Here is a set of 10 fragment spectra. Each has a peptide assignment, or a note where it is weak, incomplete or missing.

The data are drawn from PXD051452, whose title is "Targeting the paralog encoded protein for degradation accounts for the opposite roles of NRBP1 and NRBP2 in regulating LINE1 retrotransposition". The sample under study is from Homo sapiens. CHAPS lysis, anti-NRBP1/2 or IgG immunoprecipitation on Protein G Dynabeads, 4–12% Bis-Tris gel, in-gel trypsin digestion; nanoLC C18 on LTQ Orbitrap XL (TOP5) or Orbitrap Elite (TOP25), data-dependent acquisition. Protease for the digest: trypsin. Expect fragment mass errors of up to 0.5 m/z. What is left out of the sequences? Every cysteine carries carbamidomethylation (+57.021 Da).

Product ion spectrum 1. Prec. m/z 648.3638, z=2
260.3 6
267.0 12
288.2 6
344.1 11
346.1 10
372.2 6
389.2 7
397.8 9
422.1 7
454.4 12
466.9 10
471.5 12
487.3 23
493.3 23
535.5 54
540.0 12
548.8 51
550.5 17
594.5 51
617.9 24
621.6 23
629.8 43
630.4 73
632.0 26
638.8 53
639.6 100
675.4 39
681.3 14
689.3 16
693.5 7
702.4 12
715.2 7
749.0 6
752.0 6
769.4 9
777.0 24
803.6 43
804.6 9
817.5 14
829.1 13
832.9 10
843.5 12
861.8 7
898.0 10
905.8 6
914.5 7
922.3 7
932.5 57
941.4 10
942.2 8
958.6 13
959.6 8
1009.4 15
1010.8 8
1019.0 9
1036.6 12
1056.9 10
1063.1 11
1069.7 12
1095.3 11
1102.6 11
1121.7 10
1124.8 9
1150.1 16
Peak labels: 260.3 y2 +LK | 389.2 y3 +E | 702.4 y6 +VTI | 803.6 y7 +T | 932.5 y8 +E | 466.9 y8^2 | 1069.7 y9 +H | 535.5 y9^2 | 493.3 b4 | 594.5 b5 +T | 693.5 b6 +V | 1036.6 b9 +TIE | 372.2 y3-NH3 | 914.5 y8-H2O | 346.1 b3-H2O | 675.4 b6-H2O | 639.6 p-H2O^2 | 804.6 y7+i
Peptide: (+26.02)-LSHETVTIELK
Estimated probability: 0.80
Close rivals: n/a

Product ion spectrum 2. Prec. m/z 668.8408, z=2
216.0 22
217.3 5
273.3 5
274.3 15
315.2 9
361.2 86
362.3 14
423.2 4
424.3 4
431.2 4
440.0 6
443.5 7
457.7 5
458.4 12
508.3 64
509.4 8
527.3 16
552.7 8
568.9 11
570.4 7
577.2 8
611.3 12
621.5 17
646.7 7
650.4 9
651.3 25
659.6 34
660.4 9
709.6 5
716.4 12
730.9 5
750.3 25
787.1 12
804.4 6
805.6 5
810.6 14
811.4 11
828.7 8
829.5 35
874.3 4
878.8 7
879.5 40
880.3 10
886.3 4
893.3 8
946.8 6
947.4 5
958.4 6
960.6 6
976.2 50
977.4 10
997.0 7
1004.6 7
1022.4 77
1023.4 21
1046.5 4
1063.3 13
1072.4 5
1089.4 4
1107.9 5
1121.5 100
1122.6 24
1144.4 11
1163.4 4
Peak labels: 274.3 y2 +VR | 361.2 y3 +S | 508.3 y4 +F | 621.5 y5 +L | 750.3 y6 +E | 879.5 y7 +E | 1022.4 y8 +E(+14.02) | 1121.5 y9 +V | 216.0 b2 +SQ | 315.2 b3 +V | 458.4 b4 +E(+14.02) | 716.4 b6 +EE | 829.5 b7 +L | 976.2 b8 +F | 1063.3 b9 +S | 1004.6 y8-H2O | 958.4 b8-H2O | 1046.5 b9-NH3 | 659.6 p-H2O^2 | 362.3 y3+i | 509.4 y4+i | 977.4 b8+i | 1023.4 y8+i | 1122.6 y9+i
Peptide: SQVE(+14.02)EELFSVR
Estimated probability: 0.90
Close rivals: n/a
Modifications: methylation on E4
Share of listed intensity explained: 70%
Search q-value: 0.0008
Organism: Homo sapiens
Stretches of unproven order: S1-Q2, V10-R11

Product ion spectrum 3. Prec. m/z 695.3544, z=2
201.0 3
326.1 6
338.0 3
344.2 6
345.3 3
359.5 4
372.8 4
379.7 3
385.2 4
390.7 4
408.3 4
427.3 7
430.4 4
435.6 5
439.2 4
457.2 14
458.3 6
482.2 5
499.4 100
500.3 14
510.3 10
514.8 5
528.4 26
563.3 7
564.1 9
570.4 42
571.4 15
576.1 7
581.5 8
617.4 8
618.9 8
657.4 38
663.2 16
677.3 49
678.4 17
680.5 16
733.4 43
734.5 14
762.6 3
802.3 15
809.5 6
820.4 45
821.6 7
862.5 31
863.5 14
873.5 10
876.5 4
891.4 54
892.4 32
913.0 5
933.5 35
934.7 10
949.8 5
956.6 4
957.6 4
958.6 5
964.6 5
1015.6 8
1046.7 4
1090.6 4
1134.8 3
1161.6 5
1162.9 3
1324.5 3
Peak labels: 499.4 y4 | 570.4 y5 +A | 733.4 y6 +Y | 862.5 y7 +E | 933.5 y8 +A | 1046.7 y9 +L | 1161.6 y10 +D | 581.5 y10^2 | 344.2 b3 +(+42.01)-SVD | 457.2 b4 +L | 528.4 b5 +A | 657.4 b6 +E | 820.4 b7 +Y | 891.4 b8 +A | 385.2 y3-NH3 | 326.1 b3-H2O | 439.2 b4-H2O | 510.3 b5-H2O | 802.3 b7-H2O | 873.5 b8-H2O | 201.0 a2 | 571.4 y5+i | 734.5 y6+i | 821.6 b7+i | 863.5 y7+i | 892.4 b8+i | 934.7 y8+i
Peptide: (+42.01)-SVDLAEYAPNLR
Estimated probability: 0.90
Close rivals: n/a
Modifications: acetylation on the N-terminus
Share of listed intensity explained: 69%
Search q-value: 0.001
Stretches of unproven order: S1-V2, P9-R12

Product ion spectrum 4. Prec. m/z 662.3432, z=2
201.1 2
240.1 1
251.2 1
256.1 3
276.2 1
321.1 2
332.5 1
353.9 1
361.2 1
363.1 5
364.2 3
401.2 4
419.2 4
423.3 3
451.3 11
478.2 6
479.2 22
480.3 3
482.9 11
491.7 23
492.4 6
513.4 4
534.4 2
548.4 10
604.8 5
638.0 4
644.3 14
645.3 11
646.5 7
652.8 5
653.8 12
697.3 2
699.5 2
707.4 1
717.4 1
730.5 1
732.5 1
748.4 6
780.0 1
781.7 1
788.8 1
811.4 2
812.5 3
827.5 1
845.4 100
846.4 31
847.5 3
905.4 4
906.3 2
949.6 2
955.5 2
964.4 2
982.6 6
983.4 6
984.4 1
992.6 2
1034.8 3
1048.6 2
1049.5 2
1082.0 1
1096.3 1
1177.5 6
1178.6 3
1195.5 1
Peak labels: 419.2 y3 +E(+14.02)EK | 845.4 y7 | 423.3 y7^2 | 982.6 y8 +H | 491.7 y8^2 | 604.8 y10^2 +LL | 479.2 b4 | 905.4 b8 | 1048.6 b9 +E(+14.02) | 1177.5 b10 +E | 401.2 y3-H2O | 644.3 y5-NH3 | 482.9 y8-H2O^2 | 451.3 a4 | 548.4 y4 or y9^2 | 480.3 b4+i | 846.4 y7+i | 906.3 b8+i | 1049.5 b9+i | 1178.6 b10+i
Peptide: DLLHPSLEE(+14.02)EK
Estimated probability: 0.80
Close rivals: DLLHPSLEEE(+14.02)K 0.05
Too few site-determining ions to place the modification firmly.
Organism: Homo sapiens

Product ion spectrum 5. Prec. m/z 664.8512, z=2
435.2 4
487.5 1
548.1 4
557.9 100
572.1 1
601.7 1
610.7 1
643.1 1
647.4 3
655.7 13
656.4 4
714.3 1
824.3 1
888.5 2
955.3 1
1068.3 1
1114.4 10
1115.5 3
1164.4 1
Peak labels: 888.5 y7 | 1114.4 y9 +PE | 557.9 y9^2 | 955.3 b8 | 1164.4 b10-H2O | 655.7 p-H2O^2 | 1115.5 y9+i
Peptide: LTPEE(+14.02)EEILNK
Estimated probability: 0.30
Close rivals: LTPEEE(+14.02)EILNK 0.30; LTPEEEE(+14.02)ILNK 0.30
Too few site-determining ions to place the modification firmly.
Organism: Homo sapiens

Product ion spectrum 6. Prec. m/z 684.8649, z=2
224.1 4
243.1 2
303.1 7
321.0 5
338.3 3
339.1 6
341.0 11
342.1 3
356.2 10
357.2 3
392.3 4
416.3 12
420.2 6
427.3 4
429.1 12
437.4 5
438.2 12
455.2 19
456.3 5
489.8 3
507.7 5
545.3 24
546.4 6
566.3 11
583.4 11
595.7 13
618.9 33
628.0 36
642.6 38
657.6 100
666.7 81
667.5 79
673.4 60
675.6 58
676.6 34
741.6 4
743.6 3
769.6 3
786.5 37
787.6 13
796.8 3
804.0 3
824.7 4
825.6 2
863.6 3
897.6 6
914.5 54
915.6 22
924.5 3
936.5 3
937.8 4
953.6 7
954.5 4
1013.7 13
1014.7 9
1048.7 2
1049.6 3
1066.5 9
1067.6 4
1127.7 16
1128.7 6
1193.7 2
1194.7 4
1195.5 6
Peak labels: 303.1 y2 +QR | 416.3 y3 +I | 545.3 y4 +E | 673.4 y5 +Q | 786.5 y6 +I | 914.5 y7 +Q | 1013.7 y8 +V | 1127.7 y9 +N | 356.2 b3 +(+42.01)-QAN | 455.2 b4 +V | 583.4 b5 +Q | 953.6 b8 +IQE | 1066.5 b9 +I | 1194.7 b10 +Q | 897.6 y7-NH3 | 224.1 b2-H2O | 338.3 b3-H2O | 339.1 b3-NH3 | 437.4 b4-H2O | 438.2 b4-NH3 | 566.3 b5-NH3 | 936.5 b8-NH3 | 1048.7 b9-H2O | 1049.6 b9-NH3 | 427.3 a4 | 675.6 p-H2O^2 | 357.2 b3+i | 456.3 b4+i | 546.4 y4+i | 787.6 y6+i | 915.6 y7+i | 954.5 b8+i | 1014.7 y8+i | 1067.6 b9+i | 1128.7 y9+i
Peptide: (+42.01)-QANVQIQEIQR
Estimated probability: 0.35
Close rivals: n/a

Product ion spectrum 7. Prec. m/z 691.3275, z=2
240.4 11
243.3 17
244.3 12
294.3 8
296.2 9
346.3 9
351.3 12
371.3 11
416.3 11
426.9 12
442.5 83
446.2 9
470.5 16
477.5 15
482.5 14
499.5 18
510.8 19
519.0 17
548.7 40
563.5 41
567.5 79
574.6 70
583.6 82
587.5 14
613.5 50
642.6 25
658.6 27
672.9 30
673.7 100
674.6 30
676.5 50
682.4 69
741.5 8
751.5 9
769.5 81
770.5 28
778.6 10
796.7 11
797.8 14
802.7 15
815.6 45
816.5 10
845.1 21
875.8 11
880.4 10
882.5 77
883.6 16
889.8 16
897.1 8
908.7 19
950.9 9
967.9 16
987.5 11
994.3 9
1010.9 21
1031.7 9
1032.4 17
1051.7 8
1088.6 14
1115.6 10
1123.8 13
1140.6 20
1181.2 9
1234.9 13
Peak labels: 294.3 y2 +FK | 351.3 y3 +G | 567.5 y5 +SE | 769.5 y7 +SD | 882.5 y8 +I | 243.3 b2 +(+26.02)-SE | 613.5 b5 +EKI | 815.6 b7 +SD | 1031.7 b9 +SE | 1088.6 b10 +G | 751.5 y7-H2O | 770.5 y7+i | 816.5 b7+i | 883.6 y8+i
Peptide: (+26.02)-SEEKISDSEGFK
Estimated probability: 0.70
Close rivals: n/a

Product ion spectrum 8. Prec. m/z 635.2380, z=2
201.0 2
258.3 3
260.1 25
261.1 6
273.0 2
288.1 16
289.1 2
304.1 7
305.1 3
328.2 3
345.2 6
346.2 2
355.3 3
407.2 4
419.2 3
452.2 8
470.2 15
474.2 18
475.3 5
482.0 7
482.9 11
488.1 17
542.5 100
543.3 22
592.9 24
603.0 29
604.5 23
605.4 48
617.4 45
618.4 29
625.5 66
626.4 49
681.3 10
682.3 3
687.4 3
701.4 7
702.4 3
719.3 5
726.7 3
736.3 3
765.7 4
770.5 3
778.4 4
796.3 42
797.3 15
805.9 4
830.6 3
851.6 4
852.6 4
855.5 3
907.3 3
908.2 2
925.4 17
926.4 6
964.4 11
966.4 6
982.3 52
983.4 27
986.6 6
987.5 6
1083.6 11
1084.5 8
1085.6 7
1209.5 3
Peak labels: 304.1 y2 +ER | 419.2 y3 +D | 681.3 y5 +M(+15.99)D | 796.3 y6 +D | 925.4 y7 +E | 982.3 y8 +G | 288.1 b2 +(+26.02)-NF | 345.2 b3 +G | 474.2 b4 +E | 736.3 b6 +DM(+15.99) | 966.4 b8 +DD | 907.3 y7-H2O | 482.9 y8-H2O^2 | 328.2 b3-NH3 | 719.3 b6-NH3 | 260.1 a2 | 475.3 b4+i | 682.3 y5+i | 797.3 y6+i | 926.4 y7+i | 983.4 y8+i
Peptide: (+26.02)-NFGEDM(+15.99)DDER
Estimated probability: 0.85
Close rivals: n/a
Modifications: an acetaldehyde adduct on the N-terminus and oxidation on M6
Share of listed intensity explained: 32%
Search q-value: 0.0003
Stretches of unproven order: N1-F2, E9-R10

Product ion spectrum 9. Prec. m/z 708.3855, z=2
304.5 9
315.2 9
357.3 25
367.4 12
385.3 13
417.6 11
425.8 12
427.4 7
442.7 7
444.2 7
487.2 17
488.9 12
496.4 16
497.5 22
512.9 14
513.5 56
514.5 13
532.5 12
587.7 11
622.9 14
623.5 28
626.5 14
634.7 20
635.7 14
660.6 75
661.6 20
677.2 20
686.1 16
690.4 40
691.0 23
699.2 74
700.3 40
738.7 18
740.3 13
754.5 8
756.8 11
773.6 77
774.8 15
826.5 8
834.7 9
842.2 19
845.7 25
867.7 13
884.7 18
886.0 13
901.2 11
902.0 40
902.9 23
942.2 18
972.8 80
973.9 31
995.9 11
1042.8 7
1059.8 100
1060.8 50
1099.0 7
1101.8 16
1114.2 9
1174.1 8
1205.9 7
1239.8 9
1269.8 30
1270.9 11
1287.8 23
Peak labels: 357.3 y3 +PLK | 513.5 y4 +R | 660.6 y5 +F | 773.6 y6 +I | 972.8 y8 +AQ | 1101.8 y9 +E | 315.2 b3 +GNE(+14.02) | 444.2 b4 +E | 1059.8 b9 | 1269.8 b11 +PL | 884.7 y7-NH3 | 427.4 b4-NH3 | 1042.8 b9-NH3 | 487.2 y8^2 or a5 | 626.5 b6-NH3 or b11-H2O^2 | 699.2 p-H2O^2 | 514.5 y4+i | 661.6 y5+i | 774.8 y6+i | 973.9 y8+i | 1060.8 b9+i | 1270.9 b11+i
Peptide: GNE(+14.02)EAQIFRPLK
Estimated probability: 0.85
Close rivals: n/a
Modifications: methylation on E3
Share of listed intensity explained: 53%
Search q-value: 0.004
Organism: Homo sapiens
Stretches of unproven order: G1-E3, A5-Q6, P10-L11

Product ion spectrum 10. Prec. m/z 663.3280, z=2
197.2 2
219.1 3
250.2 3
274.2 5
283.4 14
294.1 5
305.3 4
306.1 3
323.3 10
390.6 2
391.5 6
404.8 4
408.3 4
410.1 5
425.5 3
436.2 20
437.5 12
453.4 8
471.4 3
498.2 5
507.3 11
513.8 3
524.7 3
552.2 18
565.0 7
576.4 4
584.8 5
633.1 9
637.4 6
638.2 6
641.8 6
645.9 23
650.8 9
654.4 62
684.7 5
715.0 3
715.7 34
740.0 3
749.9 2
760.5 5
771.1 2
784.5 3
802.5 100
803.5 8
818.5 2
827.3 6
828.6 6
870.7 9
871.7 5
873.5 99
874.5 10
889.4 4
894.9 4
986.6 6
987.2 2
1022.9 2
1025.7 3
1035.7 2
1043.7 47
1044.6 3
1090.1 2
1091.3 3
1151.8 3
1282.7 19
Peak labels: 274.2 y2 +VR | 715.7 y5 +YDY | 802.5 y6 +S | 873.5 y7 +A | 986.6 y8 +L | 1043.7 y9 +G | 283.4 b2 +(+26.02)-QQ | 453.4 b4 +GL | 1151.8 b10 | 784.5 y6-H2O | 1025.7 y9-H2O | 323.3 b3-NH3 | 436.2 b4-NH3 | 507.3 b5-NH3 | 1035.7 b9-NH3 | 425.5 a4 | 654.4 p-H2O^2 | 803.5 y6+i | 874.5 y7+i | 1044.6 y9+i
Peptide: (+26.02)-QQGLASYDYVR
Estimated probability: 0.80
Close rivals: n/a